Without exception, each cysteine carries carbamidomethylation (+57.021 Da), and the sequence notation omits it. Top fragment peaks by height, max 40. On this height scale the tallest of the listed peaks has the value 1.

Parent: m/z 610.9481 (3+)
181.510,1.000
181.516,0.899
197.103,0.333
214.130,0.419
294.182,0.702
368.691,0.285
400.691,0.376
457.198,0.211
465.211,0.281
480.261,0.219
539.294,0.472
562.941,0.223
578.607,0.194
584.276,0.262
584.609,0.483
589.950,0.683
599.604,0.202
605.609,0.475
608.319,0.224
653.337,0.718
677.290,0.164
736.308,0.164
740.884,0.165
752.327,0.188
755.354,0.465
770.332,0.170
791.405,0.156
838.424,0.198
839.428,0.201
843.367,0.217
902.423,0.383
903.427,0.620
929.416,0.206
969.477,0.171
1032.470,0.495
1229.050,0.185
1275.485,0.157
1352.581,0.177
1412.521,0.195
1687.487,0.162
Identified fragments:
y2+	294.182
y3+	480.261
y4+	608.319
y5+	755.354
y6+	902.423
b2+	214.130
b5+	539.294
b6+	653.337
b7++	400.691
b8+	929.416
b8++	465.211
y6-CH4SO+	838.424
b2-NH3+	197.103
y6-CH4SO+ isotope	839.428
Shortlist:
1. GRPLDNM(+15.99)EFM(+15.99)QWFK (99%)
PTMs: oxidation on M7 and oxidation on M10; Explained intensity: 38%; Bond coverage: 9 of 13; Source protein: Microtubule-associated protein EB1 (CHLRE_17g741200v5, Q84TR5); Protein's organism: Chlamydomonas reinhardtii

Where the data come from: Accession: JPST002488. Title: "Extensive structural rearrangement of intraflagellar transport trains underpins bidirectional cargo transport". Species: Chlamydomonas reinhardtii. Sample details: strain: CC-4422 (dhc1b-3, mt+); genotype: dhc1b-3 temperature-sensitive dynein-2 heavy chain mutant; material: cilia; treatment: 34 °C for 10 hours, in situ DSSO cross-linking; medium: Tris-acetate-phosphate (TAP); extract: DSSO cross-linked peptides, size exclusion chromatography fraction; fraction: SEC B12. Protein digestion was performed with trypsin. Instrument used: Orbitrap Eclipse.